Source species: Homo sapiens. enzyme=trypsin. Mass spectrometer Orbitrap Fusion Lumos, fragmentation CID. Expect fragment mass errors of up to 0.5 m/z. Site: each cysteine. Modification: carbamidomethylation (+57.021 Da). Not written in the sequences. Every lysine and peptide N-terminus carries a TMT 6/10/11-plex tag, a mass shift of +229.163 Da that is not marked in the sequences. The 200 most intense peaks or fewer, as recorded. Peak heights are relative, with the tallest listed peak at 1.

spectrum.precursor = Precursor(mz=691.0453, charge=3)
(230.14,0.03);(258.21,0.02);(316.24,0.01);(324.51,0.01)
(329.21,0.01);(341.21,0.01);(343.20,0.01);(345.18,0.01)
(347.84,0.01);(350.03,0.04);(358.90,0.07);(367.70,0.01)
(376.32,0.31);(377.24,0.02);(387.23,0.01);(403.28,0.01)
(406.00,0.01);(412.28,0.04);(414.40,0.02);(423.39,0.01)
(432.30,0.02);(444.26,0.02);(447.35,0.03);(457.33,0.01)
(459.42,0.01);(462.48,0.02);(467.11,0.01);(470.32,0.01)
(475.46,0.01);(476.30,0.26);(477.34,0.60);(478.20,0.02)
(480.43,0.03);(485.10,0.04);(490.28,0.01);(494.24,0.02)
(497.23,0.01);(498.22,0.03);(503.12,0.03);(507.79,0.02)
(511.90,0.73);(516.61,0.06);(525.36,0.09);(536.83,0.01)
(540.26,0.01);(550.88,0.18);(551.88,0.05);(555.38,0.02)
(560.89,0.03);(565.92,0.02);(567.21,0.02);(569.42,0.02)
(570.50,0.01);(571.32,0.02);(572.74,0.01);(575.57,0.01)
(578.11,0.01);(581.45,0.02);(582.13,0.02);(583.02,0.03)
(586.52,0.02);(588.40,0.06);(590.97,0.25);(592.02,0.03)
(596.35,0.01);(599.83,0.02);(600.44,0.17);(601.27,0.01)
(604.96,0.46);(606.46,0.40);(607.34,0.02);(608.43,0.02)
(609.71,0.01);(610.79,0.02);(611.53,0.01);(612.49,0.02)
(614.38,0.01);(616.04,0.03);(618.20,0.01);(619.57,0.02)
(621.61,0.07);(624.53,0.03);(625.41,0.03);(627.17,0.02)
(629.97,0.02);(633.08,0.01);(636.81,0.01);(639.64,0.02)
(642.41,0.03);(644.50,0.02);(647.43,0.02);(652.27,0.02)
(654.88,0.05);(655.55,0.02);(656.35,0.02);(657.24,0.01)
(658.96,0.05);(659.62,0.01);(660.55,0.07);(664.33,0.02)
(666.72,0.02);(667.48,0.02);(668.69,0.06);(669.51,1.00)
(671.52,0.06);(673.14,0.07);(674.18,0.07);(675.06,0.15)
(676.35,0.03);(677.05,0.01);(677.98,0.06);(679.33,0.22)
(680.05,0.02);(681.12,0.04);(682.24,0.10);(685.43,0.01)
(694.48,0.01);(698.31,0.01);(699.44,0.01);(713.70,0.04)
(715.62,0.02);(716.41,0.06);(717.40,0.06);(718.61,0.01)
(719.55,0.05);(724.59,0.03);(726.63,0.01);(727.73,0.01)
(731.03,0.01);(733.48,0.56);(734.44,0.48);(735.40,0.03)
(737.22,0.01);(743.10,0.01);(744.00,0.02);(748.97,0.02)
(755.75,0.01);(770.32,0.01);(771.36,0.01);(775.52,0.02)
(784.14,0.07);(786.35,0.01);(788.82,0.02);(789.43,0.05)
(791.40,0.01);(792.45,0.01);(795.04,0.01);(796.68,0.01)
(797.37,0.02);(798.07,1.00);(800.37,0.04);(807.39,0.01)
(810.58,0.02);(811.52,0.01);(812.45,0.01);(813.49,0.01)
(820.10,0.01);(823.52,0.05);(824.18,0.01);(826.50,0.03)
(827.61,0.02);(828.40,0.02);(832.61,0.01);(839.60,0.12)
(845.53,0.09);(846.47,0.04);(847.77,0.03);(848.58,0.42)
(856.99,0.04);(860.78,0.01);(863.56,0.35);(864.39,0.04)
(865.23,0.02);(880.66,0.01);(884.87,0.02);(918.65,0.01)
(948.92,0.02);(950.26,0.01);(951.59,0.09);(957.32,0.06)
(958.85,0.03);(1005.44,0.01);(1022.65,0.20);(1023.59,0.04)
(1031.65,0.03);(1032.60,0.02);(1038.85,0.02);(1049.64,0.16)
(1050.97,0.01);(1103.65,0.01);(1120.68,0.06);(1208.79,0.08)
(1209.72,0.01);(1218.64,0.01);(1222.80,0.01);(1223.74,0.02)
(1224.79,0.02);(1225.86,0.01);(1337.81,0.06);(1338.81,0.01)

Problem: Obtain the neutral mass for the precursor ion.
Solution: Subtract 1.00728 from the m/z and multiply the result by 3: 2070.114 Da.

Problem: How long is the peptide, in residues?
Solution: The peptide is 13 residues long.

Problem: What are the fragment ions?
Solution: [(376.32, "y1"), (377.24, "y1 isotope"), (476.30, "b6++"), (477.34, "y2"), (478.20, "y2 isotope"), (480.43, "b2"), (511.90, "b7++"), (525.36, "y6++"), (560.89, "y7++"), (581.45, "b3"), (588.40, "y3-H2O"), (604.96, "b8++"), (606.46, "y3"), (607.34, "y3 isotope"), (669.51, "b9++"), (733.48, "b10++"), (734.44, "y4"), (735.40, "y4 isotope"), (798.07, "b11++"), (823.52, "b5"), (839.60, "b12-H2O++"), (845.53, "y5-H2O"), (848.58, "b12++"), (863.56, "y5"), (864.39, "y5 isotope"), (951.59, "b6"), (1022.65, "b7"), (1023.59, "b7 isotope"), (1049.64, "y6"), (1120.68, "y7"), (1208.79, "b8"), (1209.72, "b8 isotope"), (1337.81, "b9"), (1338.81, "b9 isotope")]

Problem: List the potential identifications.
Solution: LHTIEQAWEQETK
Confidence: 99%
Next best: nothing close

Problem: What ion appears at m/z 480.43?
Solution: m/z 480.43 is assigned as b2, that is, the first 2 residues (LH), charge 1+.

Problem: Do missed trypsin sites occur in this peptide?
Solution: Count: 0.

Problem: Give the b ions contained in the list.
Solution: b2, b3, b5, b6, b7, b8, b9, b10, b11 and b12.